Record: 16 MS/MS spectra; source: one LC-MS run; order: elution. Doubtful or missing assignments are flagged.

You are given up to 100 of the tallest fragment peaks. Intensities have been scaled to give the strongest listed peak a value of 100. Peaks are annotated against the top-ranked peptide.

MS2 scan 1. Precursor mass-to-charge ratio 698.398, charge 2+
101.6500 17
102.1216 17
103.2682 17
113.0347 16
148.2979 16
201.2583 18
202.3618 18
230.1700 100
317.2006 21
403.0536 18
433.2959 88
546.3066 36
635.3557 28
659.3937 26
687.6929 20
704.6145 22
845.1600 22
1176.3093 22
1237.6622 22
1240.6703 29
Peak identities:
* 230.17 = cleaved tag
* 317.20 = b1
* 433.30 = y2
* 546.31 = b3
* 635.36 = y4
* 659.39 = b4
Assignment: (tmt)-STQLTSDGK(tmt) selected as M+1
Reliability: 99%

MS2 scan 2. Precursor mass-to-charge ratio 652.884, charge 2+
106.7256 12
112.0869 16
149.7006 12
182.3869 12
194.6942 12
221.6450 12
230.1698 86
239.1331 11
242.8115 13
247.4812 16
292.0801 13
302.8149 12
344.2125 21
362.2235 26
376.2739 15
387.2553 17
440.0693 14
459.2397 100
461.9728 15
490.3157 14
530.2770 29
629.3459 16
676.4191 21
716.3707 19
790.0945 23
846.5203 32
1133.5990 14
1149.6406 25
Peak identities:
* 230.17 = cleaved tag
* 344.21 = b1
* 376.27 = y1
* 459.24 = b2
* 490.32 = y2
* 530.28 = b3
* 629.35 = b4
* 676.42 = y4
* 716.37 = b5
* 846.52 = y6
Assignment: (tmt)-NN(deam)AVSVNK(tmt)
Reliability: 99%

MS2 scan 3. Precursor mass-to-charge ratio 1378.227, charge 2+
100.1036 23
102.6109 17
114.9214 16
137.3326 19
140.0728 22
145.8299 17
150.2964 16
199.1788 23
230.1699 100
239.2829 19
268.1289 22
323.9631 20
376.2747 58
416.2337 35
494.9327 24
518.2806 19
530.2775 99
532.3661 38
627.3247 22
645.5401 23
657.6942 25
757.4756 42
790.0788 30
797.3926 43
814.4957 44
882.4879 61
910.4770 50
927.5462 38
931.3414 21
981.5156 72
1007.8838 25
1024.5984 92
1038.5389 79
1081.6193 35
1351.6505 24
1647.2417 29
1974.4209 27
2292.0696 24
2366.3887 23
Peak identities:
* 230.17 = cleaved tag
* 268.13 = int. GPP(ox)
* 376.27 = y1
* 416.23 = b2
* 530.28 = b4
* 532.37 = y3
* 627.32 = b5
* 757.48 = y5
* 797.39 = b7
* 814.50 = y6
* 882.49 = a8
* 910.48 = b8
* 927.55 = y7
* 981.52 = b9
* 1024.60 = y8
* 1038.54 = b10
* 1081.62 = y9
Assignment: (tmt)-GEGGPP(ox)GIAGPP(ox)GGSGPAGPP(ox)GPQGVK(tmt)
Reliability: 65%

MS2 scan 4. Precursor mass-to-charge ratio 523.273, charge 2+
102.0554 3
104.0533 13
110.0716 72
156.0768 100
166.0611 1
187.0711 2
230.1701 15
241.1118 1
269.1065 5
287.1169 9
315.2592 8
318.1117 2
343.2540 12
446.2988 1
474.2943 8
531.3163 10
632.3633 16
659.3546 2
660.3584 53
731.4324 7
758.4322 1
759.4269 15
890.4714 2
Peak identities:
* 102.06 = immonium E
* 104.05 = immonium M
* 110.07 = immonium H
* 156.08 = y1
* 187.07 = int. GE
* 230.17 = cleaved tag
* 269.11 = y2-H2O
* 287.12 = y2
* 315.26 = a1
* 318.11 = int. MGE
* 343.25 = b1
* 446.30 = a2
* 474.29 = b2
* 531.32 = b3
* 632.36 = a4
* 660.36 = b4
* 731.43 = a5
* 759.43 = b5
* 890.47 = b6
Assignment: (tmt)-IMGEVMH
Reliability: 99%

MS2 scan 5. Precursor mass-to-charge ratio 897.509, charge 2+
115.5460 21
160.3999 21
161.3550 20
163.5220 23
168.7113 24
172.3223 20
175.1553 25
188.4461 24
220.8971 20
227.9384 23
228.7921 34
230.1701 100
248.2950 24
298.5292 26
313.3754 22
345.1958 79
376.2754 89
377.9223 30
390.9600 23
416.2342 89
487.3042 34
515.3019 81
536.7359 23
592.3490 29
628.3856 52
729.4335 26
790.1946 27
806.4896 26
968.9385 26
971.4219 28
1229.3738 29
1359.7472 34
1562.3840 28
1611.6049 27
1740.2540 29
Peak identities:
* 230.17 = cleaved tag
* 345.20 = b1
* 376.28 = y1
* 416.23 = b2
* 487.30 = a3
* 515.30 = b3
* 592.35 = y3
* 628.39 = b4
* 729.43 = b5
Assignment: (tmt)-DAVITSNGTLTDK(tmt) selected as M+1
Reliability: 99%

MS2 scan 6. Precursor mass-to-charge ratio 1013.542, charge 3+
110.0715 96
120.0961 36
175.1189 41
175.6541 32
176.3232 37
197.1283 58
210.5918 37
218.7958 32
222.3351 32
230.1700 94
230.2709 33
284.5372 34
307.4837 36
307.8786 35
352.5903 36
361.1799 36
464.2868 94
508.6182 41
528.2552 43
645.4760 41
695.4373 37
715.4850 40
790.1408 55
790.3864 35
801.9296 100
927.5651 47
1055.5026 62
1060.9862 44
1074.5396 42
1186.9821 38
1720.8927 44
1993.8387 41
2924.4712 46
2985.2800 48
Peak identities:
* 110.07 = immonium H
* 175.12 = y1
* 230.17 = cleaved tag
* 464.29 = b4++
* 528.26 = y9++
* 715.49 = b2
* 790.39 = y7
* 801.93 = b10++
* 927.57 = b4
* 1055.50 = y9
Assignment: (tmt)-QK(tmt)PDGVFQEDAPVIHQEMIGGQR selected as M+1
Reliability: 90%

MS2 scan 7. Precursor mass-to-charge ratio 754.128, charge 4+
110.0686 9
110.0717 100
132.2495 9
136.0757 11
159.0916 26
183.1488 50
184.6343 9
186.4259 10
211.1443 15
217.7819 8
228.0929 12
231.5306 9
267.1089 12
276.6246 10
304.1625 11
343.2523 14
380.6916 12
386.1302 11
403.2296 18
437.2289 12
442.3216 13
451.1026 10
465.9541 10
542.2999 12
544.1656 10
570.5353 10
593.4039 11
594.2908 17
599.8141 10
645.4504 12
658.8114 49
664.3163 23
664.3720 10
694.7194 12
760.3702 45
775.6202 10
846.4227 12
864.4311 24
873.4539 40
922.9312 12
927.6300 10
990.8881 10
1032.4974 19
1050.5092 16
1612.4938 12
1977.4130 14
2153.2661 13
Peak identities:
* 110.07 = immonium H
* 136.08 = immonium Y
* 159.09 = immonium W
* 183.15 = int. PL-CO
* 211.14 = int. PL
* 267.11 = int. HE
* 304.16 = y2
* 380.69 = y6++
* 403.23 = y3
* 437.23 = y7++
* 542.30 = y9++
* 594.29 = b8++
* 658.81 = b9++
* 664.32 = b4
* 760.37 = y6
* 846.42 = b6-H2O
* 864.43 = b6
* 873.45 = y7
* 1032.50 = b7-H2O
* 1050.51 = b7
Assignment: (tmt)-DSMTISWHEPLSDGGSPILGYHVER selected as M+1
Reliability: 90%

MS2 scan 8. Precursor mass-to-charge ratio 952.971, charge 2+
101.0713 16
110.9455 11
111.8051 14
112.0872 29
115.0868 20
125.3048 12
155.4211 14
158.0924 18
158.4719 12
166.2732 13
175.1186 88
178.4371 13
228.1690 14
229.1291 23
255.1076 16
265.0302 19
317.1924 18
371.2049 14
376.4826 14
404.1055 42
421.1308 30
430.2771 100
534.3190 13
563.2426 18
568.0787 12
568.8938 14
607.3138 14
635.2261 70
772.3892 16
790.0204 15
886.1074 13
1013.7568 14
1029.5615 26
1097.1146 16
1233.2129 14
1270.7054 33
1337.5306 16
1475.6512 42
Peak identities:
* 101.07 = immonium Q
* 112.09 = immonium R-NH3
* 158.09 = y1-NH3
* 175.12 = y1
* 229.13 = y2-NH3
* 265.03 = b2
* 317.19 = y3
* 371.20 = int. DRV
* 404.11 = b3-NH3
* 421.13 = b3
* 430.28 = y4
* 635.23 = b5
* 1029.56 = y10
* 1270.71 = y12
* 1475.65 = b13
Assignment: C(mmts)DRVDQLTAQLADLAAR
Reliability: 90%

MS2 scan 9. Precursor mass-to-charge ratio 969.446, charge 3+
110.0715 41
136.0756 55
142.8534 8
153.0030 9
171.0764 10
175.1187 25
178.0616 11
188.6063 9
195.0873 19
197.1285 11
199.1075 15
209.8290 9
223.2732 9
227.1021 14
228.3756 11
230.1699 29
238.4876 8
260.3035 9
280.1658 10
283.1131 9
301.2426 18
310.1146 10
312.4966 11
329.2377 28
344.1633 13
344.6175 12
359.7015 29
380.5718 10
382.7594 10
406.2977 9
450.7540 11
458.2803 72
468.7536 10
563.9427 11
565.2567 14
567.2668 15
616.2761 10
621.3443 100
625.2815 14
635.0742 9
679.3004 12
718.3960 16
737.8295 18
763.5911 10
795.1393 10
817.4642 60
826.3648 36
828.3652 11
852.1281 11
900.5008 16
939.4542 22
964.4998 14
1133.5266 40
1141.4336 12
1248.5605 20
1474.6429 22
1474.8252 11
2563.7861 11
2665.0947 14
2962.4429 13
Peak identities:
* 110.07 = immonium H
* 136.08 = immonium Y
* 175.12 = y1
* 195.09 = int. GH
* 197.13 = int. PV
* 199.11 = int. PE-CO
* 227.10 = int. PE
* 230.17 = cleaved tag
* 301.24 = a1
* 310.11 = int. N(deam)GH
* 329.24 = b1
* 344.16 = int. PVM(ox)
* 458.28 = b2
* 565.26 = y4
* 567.27 = y9++
* 616.28 = y10-NH3++
* 621.34 = b3
* 679.30 = y5
* 718.40 = b4
* 737.83 = y12++
* 817.46 = b5
* 826.36 = y6
* 900.50 = b6-CH4SO
* 939.45 = y7
* 964.50 = b6
* 1133.53 = y9
* 1248.56 = y10
* 1474.64 = y12
Assignment: (tmt)-VEYPVM(ox)YSTDPEN(deam)GHLFNC(mmts)IQR selected as M+2
Reliability: 90%

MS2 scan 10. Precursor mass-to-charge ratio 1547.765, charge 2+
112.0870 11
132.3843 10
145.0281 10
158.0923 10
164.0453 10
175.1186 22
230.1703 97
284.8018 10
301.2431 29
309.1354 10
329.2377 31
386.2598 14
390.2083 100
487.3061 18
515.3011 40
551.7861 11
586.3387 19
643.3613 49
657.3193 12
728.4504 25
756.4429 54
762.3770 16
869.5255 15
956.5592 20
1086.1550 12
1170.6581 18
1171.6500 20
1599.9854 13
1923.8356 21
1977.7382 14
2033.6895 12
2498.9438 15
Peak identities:
* 112.09 = immonium R-NH3
* 158.09 = y1-NH3
* 175.12 = y1
* 230.17 = cleaved tag
* 301.24 = a1
* 329.24 = b1
* 386.26 = b2
* 390.21 = y4
* 487.31 = a3
* 515.30 = b3
* 586.34 = b4
* 643.36 = b5
* 728.45 = a6
* 756.44 = b6
* 762.38 = y8
* 869.53 = b7
* 956.56 = b8
* 1170.66 = b10
Assignment: (tmt)-VGEAGLLSVDC(mmts)SEAGPGTLGLEAVSDSGAR selected as M+2
Reliability: 90%

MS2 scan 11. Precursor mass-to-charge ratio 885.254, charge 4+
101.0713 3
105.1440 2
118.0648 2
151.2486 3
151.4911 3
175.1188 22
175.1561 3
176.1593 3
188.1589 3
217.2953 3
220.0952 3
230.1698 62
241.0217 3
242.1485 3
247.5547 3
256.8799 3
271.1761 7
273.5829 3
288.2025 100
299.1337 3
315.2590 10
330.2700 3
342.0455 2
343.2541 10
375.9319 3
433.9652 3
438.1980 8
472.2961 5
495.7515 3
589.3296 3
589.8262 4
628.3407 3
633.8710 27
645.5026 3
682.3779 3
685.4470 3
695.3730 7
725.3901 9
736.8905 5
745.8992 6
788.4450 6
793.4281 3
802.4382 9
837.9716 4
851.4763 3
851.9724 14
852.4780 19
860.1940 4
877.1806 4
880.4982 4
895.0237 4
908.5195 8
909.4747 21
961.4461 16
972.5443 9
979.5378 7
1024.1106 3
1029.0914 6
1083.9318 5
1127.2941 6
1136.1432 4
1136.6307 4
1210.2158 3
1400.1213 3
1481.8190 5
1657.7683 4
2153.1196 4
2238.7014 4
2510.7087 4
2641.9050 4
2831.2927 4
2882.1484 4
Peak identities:
* 101.07 = immonium Q
* 175.12 = y1
* 230.17 = cleaved tag
* 242.15 = int. LQ
* 271.18 = y2-NH3
* 288.20 = y2
* 315.26 = a1
* 343.25 = b1
* 438.20 = int. PPQD
* 472.30 = b2
* 628.34 = y5
* 633.87 = y9++
* 682.38 = y10-H2O++
* 685.45 = int. IVDK(tmt)
* 695.37 = b8++
* 725.39 = y6
* 736.89 = b9-H2O++
* 745.90 = b9++
* 788.45 = y12-H2O++
* 793.43 = b10-H2O++
* 802.44 = b10++
* 851.97 = b11++
* 852.48 = y13-H2O++
* 880.50 = precursor-H2O++++
* 908.52 = b12++
* 909.47 = y8
* 961.45 = b6
* 972.54 = b13++
* 1024.11 = y16++
* 1029.09 = b14++
* 1083.93 = b23+++
* 1136.14 = b16++
Assignment: (tmt)-IENMEDK(tmt)ATLVLQIVDK(tmt)PSPPQDIR selected as M+1
Reliability: 99%

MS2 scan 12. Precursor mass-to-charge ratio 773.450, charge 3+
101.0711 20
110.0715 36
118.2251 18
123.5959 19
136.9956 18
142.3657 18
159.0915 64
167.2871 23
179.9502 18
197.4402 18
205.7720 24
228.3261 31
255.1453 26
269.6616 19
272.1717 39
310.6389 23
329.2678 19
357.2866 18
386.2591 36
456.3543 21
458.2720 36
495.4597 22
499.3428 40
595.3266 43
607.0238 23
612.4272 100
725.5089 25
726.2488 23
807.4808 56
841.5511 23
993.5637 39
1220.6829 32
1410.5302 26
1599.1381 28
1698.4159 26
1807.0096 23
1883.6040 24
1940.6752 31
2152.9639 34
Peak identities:
* 101.07 = immonium Q
* 110.07 = immonium H
* 159.09 = immonium W
* 255.15 = y2-NH3
* 272.17 = y2
* 386.26 = b2
* 458.27 = y4
* 499.34 = b3
* 595.33 = y5
* 612.43 = b4
* 725.51 = b5
* 807.48 = y7
* 993.56 = y8
* 1220.68 = y11
Assignment: (tmt)-GVLLLDQEGGLWLVHSVPR selected as M+1
Reliability: 99%

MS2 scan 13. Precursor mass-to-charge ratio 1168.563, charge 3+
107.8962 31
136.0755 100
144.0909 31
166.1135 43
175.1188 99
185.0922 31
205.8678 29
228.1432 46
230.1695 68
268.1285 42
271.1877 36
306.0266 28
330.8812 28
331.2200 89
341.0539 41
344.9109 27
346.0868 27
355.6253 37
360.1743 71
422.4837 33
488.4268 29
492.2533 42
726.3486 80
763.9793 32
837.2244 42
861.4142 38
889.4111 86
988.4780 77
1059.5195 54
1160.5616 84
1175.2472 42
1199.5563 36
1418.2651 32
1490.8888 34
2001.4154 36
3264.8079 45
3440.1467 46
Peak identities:
* 136.08 = immonium Y
* 166.11 = y2++
* 175.12 = y1
* 185.09 = int. PS
* 230.17 = cleaved tag
* 331.22 = y2
* 360.17 = y6++
* 492.25 = b2
* 726.35 = b4
* 861.41 = a5
* 889.41 = b5
* 988.48 = b6
* 1059.52 = b7
* 1160.56 = b8
Assignment: (tmt)-IC(mmts)FSYVATPSTYSPTVALDYTLDGDTDRR selected as M+1
Reliability: 90%

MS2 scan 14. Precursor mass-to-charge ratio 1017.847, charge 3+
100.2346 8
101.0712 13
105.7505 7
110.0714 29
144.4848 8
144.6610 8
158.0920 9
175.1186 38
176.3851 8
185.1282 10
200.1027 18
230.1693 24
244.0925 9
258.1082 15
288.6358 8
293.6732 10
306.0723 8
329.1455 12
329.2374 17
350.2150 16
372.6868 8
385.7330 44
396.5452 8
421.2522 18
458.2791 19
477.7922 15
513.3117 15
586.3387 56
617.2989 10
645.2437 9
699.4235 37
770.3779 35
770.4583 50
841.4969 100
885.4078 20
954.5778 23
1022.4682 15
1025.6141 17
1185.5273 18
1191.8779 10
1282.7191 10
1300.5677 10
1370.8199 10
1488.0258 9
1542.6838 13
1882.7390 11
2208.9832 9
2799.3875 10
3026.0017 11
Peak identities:
* 101.07 = immonium Q
* 110.07 = immonium H
* 158.09 = y1-NH3
* 175.12 = y1
* 185.13 = int. IA
* 200.10 = int. AQ
* 230.17 = cleaved tag
* 244.09 = int. NE
* 258.11 = int. EQ
* 329.15 = int. AQE
* 329.24 = b1
* 458.28 = b2
* 586.34 = b3
* 699.42 = b4
* 770.38 = y7
* 770.46 = b5
* 841.50 = b6
* 885.41 = y8
* 954.58 = b7
* 1022.47 = y9
* 1025.61 = b8
* 1185.53 = y10
* 1282.72 = b10
* 1300.57 = y11
* 1542.68 = y13
Assignment: (tmt)-VEQIAAIAQELNELDYHDAVN(-nh3)VNDR
Reliability: 25%
Also possible: (tmt)-VEQIAAIAQELNELDYHDAVNVN(-nh3)DR, probability 25%
Localization is not certain.

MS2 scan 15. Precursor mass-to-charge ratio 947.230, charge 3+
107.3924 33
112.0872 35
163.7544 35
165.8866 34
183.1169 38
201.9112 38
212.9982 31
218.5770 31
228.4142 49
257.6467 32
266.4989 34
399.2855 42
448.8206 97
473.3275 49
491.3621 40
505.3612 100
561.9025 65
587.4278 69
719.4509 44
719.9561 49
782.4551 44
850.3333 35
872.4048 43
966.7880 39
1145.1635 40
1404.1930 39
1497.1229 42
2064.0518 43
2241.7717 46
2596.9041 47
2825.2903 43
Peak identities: none made
Assignment: unidentified

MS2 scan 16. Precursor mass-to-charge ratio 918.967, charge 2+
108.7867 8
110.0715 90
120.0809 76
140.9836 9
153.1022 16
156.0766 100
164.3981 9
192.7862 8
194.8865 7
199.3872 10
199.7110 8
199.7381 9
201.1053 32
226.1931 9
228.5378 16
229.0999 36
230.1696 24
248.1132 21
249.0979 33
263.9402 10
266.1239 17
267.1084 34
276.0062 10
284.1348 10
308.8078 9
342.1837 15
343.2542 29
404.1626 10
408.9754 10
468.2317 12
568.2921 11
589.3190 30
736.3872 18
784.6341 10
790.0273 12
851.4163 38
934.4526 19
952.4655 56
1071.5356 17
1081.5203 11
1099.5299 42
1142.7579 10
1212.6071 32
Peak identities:
* 110.07 = immonium H
* 120.08 = immonium F
* 156.08 = y1
* 201.11 = int. PM-CO
* 229.10 = int. PM
* 230.17 = cleaved tag
* 266.12 = y2-H2O
* 267.11 = y2-NH3
* 284.13 = y2
* 342.18 = int. LPM
* 343.25 = b1
* 589.32 = b3
* 736.39 = b4
* 851.42 = b5
* 934.45 = b6-H2O
* 952.47 = b6
* 1071.54 = a7
* 1081.52 = b7-H2O
* 1099.53 = b7
* 1212.61 = b8
Assignment: (tmt)-LMDFDTFLPMLQH
Reliability: 99%

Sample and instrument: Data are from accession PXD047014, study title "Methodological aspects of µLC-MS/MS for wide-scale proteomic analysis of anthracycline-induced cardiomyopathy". The sample was taken from Oryctolagus cuniculus. Conditions of this sample: strain: New Zealand White; material: left ventricular myocardium; tmt channels: daunorubicin-treated and saline control, 3 animals each. Proteins were proteolysed with trypsin. The mass spectrometer used was Q Exactive, with HCD as the fragmentation method.